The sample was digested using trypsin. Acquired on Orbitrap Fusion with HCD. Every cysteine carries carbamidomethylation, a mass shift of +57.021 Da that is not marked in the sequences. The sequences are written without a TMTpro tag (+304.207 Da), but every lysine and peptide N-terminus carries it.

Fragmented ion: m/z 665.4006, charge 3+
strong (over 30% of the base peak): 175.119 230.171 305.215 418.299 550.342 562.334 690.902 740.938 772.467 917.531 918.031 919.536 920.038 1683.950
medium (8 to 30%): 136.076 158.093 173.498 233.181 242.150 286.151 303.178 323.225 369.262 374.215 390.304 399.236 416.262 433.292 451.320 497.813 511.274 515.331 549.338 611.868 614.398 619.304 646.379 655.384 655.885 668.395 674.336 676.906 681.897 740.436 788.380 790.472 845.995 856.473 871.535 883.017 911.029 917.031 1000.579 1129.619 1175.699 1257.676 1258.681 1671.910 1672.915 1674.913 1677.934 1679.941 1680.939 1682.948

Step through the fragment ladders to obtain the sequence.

Converting the precursor at m/z 665.4006 (3+) to neutral mass gives 1993.180 Da.

y ions in order from the C-terminus, measured from water plus a proton (19.018):
y1 175.119: +156.101 = R
y2 303.178: +128.059 = Q
y3 416.262: +113.084 = L/I
y4 515.331: +99.069 = V
y5 614.398: +99.067 = V
y7 772.467: +158.069 = maybe A + S, or G + T; order not shown
y8 871.535: +99.068 = V
y9 1000.579: +129.044 = E
y10 1129.619: +129.040 = E
y11 1257.676: +128.057 = Q
From the final y ion to the whole peptide (MH+): 736.51 = K(+304.21) with the terminal +304.21

The steps fix KQEEV[158.069]VVLQR, where a mass stands for residues that they leave open. Any L could be I.

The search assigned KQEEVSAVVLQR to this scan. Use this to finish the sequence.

SA weighs 158.069, for the gap of 158.069.
Peptide mass: 1993.182 Da (calculated).

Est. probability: 99%
Peak annotations: y_1+ 175.119 | b_7++ 690.902 | tag ion 305.215 | b_8++ isotope 740.938 | y_7+ 772.467 | b_4++ 562.334 | y_11+ isotope 1258.681 | b_8++ 740.436 | b_1++ 369.262 | y_11+ 1257.676 | y_8+ 871.535 | y_9+ 1000.579 | b_6++ isotope 655.885 | y_2-NH3+ 286.151 | b_6++ 655.384 | b_3++ 497.813 | b_6-H2O++ 646.379 | y_2+ 303.178 | b_7-H2O++ 681.897 | b_2++ 433.292 | y_3+ 416.262 | y_10+ 1129.619 | b_5++ 611.868 | y_4+ 515.331 | y_3-NH3+ 399.236 | y_5+ 614.398 | y_1-NH3+ 158.093